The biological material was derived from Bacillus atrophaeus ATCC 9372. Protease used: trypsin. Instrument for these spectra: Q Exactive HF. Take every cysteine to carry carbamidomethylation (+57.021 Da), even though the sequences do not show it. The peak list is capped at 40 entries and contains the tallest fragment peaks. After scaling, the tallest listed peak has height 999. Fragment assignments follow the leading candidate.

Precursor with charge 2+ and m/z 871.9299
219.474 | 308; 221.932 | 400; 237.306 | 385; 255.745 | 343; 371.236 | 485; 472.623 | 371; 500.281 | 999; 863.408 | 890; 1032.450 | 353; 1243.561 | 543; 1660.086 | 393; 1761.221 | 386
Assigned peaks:
mz,ion
371.236,y3 +PVR
500.281,y4 +E
1243.561,b10
863.408,parent-NH3^2
Proposed peptide: NQENMEIRLDEPVR - 0.60
Observed mass: 1741.845 Da